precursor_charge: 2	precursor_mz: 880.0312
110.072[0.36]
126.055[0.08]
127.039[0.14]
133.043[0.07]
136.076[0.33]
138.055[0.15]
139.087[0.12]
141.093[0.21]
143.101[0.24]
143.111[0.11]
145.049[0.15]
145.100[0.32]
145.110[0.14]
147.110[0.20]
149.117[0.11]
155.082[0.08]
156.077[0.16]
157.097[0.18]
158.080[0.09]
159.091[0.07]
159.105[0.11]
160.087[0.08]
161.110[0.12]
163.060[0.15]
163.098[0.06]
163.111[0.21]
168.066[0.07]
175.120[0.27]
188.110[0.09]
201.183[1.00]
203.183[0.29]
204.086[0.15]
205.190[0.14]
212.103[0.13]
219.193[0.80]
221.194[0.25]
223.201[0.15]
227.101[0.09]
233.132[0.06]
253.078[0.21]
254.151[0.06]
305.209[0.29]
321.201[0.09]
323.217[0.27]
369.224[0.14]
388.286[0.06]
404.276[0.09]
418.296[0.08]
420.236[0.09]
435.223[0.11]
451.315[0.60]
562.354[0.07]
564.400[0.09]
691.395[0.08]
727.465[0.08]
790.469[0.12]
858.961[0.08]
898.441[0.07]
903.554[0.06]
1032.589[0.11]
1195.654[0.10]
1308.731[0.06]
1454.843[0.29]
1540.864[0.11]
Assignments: 451.315 y1; 564.400 y2; 727.465 y3; 420.236 b1; 790.469 b5; 903.554 b6; 1032.589 b7; 1195.654 b8; 1308.731 b9; 136.076 imm. Y
Proposed peptides:
#1 [iTRAQ8plex]-DISGLLQ[Deamidated]YLK[iTRAQ8plex] (confidence 65%)
#2 other (confidence 35%)
Precursor neutral mass: 1758.048 Da

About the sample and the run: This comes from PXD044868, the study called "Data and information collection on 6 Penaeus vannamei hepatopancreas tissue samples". Species sampled: Penaeus vannamei. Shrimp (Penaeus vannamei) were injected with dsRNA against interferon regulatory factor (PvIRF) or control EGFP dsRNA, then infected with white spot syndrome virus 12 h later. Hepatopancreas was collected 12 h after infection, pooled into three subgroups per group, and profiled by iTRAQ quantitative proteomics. Experimental condition: material: hepatopancreas; treatment: white spot syndrome virus infection; time: 12 h post infection. The enzyme used for digestion was trypsin. Spectra from Q Exactive HF.